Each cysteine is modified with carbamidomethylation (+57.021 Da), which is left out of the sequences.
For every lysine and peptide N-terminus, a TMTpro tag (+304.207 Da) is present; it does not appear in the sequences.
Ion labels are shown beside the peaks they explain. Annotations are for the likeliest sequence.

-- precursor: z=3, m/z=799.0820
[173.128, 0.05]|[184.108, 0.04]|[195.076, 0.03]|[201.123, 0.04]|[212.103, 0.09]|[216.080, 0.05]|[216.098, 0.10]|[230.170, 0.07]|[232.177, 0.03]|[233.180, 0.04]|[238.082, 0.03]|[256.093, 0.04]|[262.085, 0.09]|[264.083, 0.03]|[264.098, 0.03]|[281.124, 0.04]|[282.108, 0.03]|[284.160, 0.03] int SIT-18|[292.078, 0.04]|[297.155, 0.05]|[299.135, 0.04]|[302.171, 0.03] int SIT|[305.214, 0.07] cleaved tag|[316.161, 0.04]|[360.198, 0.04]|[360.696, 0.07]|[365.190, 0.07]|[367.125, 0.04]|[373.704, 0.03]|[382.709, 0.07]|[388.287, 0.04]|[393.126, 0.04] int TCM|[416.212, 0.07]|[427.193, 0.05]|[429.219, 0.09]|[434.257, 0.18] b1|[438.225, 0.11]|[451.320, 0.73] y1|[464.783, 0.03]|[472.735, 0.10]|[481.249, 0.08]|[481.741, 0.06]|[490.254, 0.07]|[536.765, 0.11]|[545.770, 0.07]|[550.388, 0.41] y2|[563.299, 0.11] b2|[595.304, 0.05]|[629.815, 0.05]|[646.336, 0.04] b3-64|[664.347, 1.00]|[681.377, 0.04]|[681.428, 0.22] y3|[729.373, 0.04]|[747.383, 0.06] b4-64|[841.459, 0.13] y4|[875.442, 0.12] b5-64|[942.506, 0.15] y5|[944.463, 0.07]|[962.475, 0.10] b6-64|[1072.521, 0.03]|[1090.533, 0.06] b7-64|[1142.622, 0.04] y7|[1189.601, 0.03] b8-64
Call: EEM[Oxidation]TQSQVSITCMVK (likely, 80%); alternatively EETM[Oxidation]QSQVSITCMVK (long shot, 5%)
Two adjacent residues could be the other way round.

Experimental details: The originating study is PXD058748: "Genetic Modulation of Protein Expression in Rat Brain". Taxonomy: Rattus norvegicus. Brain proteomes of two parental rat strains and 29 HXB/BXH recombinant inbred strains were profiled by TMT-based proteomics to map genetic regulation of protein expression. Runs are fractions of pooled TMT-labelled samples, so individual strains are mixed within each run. The sample: material: whole brain. The digesting enzyme was trypsin. Precursors were fragmented using HCD; instrument: Orbitrap Fusion.